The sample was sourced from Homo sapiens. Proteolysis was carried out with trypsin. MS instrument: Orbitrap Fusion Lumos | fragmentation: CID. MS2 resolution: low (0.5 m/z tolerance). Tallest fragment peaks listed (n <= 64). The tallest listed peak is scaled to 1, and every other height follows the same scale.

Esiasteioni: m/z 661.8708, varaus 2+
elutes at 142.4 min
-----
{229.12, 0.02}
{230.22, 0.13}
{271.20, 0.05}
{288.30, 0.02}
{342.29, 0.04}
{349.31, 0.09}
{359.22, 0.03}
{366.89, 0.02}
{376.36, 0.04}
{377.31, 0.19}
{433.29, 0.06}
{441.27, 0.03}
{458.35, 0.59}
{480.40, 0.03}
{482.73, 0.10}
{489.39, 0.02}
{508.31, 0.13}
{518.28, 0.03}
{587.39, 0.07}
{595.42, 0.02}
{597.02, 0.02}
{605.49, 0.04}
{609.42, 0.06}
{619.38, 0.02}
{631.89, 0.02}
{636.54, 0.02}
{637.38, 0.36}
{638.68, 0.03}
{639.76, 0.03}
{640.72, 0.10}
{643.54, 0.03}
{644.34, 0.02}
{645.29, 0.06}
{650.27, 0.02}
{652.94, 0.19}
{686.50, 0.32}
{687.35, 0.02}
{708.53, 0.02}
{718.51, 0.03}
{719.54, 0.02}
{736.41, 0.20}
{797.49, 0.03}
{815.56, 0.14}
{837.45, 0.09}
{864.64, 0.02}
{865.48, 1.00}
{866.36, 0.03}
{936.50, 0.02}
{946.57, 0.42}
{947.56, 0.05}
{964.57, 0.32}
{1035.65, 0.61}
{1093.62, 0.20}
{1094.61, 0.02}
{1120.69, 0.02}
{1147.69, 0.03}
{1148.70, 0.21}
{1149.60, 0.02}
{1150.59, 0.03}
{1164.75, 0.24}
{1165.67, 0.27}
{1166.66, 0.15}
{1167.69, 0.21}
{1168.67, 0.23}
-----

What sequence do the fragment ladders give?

Converting the precursor at m/z 661.8708 (2+) to neutral mass gives 1321.727 Da.

The y ladder begins at 19.018 (water plus a proton) and is read from the C-terminus:
y2 288.30: +269.28 = maybe L/I + R; order not shown
y3 359.22: +70.92 = A
y4 458.35: +99.13 = V
y5 587.39: +129.04 = E
y6 686.50: +99.11 = V
y7 815.56: +129.06 = E
y8 946.57: +131.01 = M
Step from the last y ion to MH+: 376.16 = F with the terminal +229.16

b series, N-terminal end first, starting from the mass of a proton (1.007):
b1 377.31: +376.30 = F with the terminal +229.16
b2 508.31: +131.00 = M
b3 637.38: +129.07 = E
b4 736.41: +99.03 = V
b5 865.48: +129.07 = E
b6 964.57: +99.09 = V
b7 1035.65: +71.08 = A
b8 1148.70: +113.05 = L/I
How far from the last b ion to MH+ minus water? 156.02 = R

Sequence matched: (tmt)-FMEVEVAIR (theoretical mass 1321.727 Da). Telling L from I takes more than these masses.

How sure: high
Annotated peaks: b(5) = 865.48, b(7) = 1035.65, y(4) = 458.35, y(8) = 946.57, b(3) = 637.38, b(6) = 964.57, y(6) = 686.50, b(8) = 1148.70, b(4) = 736.41, b(1) = 377.31, parent-H2O++ = 652.94, y(7) = 815.56, b(2) = 508.31, a(1) = 349.31, y(5) = 587.39, a(3) = 609.42, y(2)-NH3 = 271.20, y(3)-NH3 = 342.29, y(3) = 359.22, b(5) iso1 = 866.36, b(4)-H2O = 718.51, a(2) = 480.40, y(7)-H2O = 797.49, y(4)-NH3 = 441.27, y(6) iso1 = 687.35, a(8) = 1120.69, y(2) = 288.30, b(4)-H2O iso1 = 719.54, b(8) iso1 = 1149.60, b(3)-H2O = 619.38